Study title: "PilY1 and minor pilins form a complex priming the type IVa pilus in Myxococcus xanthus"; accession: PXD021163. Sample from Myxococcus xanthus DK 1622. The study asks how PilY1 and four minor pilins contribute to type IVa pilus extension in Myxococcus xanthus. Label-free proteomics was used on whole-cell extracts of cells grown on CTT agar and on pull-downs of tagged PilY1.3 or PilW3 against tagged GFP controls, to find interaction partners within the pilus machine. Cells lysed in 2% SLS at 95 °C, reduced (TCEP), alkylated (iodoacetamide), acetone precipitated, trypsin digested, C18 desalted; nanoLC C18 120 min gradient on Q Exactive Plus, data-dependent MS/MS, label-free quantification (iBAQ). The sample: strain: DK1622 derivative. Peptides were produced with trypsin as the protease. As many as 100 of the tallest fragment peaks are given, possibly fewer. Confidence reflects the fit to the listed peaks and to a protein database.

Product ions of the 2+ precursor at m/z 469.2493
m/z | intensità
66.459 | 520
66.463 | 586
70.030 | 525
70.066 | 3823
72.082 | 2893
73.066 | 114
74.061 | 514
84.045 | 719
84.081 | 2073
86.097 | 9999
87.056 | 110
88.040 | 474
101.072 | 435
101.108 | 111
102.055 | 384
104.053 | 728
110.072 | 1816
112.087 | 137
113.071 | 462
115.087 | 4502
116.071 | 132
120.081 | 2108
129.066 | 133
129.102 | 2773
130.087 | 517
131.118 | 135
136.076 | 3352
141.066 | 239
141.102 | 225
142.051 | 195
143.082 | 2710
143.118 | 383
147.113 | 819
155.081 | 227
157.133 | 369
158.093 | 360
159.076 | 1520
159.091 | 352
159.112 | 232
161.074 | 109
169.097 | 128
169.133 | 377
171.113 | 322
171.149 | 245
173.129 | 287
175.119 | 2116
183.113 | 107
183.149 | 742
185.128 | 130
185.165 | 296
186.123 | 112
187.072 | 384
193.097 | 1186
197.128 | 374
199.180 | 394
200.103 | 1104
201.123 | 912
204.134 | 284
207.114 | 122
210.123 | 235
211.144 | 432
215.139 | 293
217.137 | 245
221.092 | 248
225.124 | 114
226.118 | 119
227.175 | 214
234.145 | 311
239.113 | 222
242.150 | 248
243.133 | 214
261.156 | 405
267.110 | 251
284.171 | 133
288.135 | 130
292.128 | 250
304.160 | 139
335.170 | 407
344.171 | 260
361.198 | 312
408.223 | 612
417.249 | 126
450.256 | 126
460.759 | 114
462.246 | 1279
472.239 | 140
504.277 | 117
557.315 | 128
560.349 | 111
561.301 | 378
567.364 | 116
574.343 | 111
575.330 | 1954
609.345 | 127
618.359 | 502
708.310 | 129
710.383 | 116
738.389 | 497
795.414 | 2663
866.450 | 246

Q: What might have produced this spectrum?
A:
* AAGYLTWR | 99%

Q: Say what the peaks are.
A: 175.119 [y1] | 361.198 [y2] | 462.246 [y3] | 575.330 [y4] | 738.389 [y5] | 795.414 [y6] | 866.450 [y7] | 143.082 [b2] | 200.103 [b3] | 158.093 [y1-NH3] | 344.171 [y2-NH3] | 557.315 [y4-H2O] | 115.087 [a2] | 101.072 [int AG-CO] | 129.066 [int AG] | 193.097 [int GY-CO] | 197.128 [int LT-H2O] | 215.139 [int LT] | 221.092 [int GY] | 288.135 [int TW] | 292.128 [int AGY] | 74.061 [immonium T] | 86.097 [immonium L/I] | 112.087 [immonium R-NH3] | 136.076 [immonium Y] | 159.091 [immonium W]

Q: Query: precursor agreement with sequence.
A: By calculation the m/z is 469.2482, which means an error of +2.4 ppm.

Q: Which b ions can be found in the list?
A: b2 and b3.